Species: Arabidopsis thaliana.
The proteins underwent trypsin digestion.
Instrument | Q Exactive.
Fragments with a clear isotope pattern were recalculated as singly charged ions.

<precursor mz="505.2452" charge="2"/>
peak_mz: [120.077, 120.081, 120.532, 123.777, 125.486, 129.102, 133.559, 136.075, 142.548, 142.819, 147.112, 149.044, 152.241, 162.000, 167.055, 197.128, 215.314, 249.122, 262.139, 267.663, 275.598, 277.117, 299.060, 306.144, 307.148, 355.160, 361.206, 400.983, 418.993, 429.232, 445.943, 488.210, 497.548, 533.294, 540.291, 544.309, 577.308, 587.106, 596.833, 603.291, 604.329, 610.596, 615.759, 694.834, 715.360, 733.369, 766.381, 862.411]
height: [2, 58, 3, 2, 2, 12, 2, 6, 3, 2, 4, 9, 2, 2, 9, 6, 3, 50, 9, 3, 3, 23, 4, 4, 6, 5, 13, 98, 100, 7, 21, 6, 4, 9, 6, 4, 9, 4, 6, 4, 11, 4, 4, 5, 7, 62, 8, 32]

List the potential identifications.
FEEATAVDK
Conf.: confident

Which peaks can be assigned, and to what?
147.112 y1 | 262.139 y2 | 361.206 y3 | 533.294 y5 | 604.329 y6 | 733.369 y7 | 862.411 y8 | 277.117 b2 | 129.102 y1-H2O | 715.360 y7-H2O | 249.122 a2 | 120.081 immonium F

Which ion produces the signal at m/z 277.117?
What appears at m/z 277.117 is b2, namely the first 2 residues (FE), charge 1+.

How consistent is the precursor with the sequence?
The error is -0.5 ppm, given a calculated m/z of 505.2455.

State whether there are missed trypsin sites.
Count: 0.

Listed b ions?
b2.